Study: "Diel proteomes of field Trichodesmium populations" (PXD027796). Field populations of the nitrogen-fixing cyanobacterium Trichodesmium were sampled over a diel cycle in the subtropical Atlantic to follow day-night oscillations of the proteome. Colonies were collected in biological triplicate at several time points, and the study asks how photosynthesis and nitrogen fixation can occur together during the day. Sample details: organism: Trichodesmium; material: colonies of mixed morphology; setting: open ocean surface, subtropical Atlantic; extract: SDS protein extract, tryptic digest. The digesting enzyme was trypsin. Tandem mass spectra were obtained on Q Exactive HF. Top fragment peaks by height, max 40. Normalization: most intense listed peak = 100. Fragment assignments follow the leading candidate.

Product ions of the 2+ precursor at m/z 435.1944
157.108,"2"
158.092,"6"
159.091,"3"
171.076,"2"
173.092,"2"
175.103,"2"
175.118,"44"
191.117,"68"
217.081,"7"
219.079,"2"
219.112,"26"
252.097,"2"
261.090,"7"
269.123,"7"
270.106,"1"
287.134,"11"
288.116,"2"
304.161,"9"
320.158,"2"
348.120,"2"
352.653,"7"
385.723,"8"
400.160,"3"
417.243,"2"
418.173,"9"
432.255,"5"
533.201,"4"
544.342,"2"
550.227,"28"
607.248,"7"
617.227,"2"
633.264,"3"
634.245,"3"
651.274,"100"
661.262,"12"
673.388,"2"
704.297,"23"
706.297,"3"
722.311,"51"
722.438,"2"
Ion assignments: 157.108 (y(1)-H2O), 158.092 (y(1)-NH3), 173.092 (AT internal), 175.118 (y(1)), 191.117 (a(2)), 217.081 (TD internal), 219.112 (b(2)), 261.090 (ME internal), 270.106 (ATD-H2O internal), 287.134 (y(2)-NH3), 288.116 (ATD internal), 304.161 (y(2)), 320.158 (b(3)), 348.120 (TDM internal), 352.653 (y(6)-H2O++), 418.173 (y(3)-NH3), 533.201 (y(4)-NH3), 550.227 (y(4)), 633.264 (y(5)-H2O), 634.245 (y(5)-NH3), 651.274 (y(5)), 704.297 (y(6)-H2O), 722.311 (y(6))
Rank 1: FATDMER
Reliability: secure
Other contenders: none
Modified residues: none; Formula: C36H56N10O13S; Theoretical neutral mass: 868.3749 Da; Precursor error: -0.8 ppm; Explained intensity: 87%; Observed mass: 868.374 Da; Specificity: one end was not made by the enzyme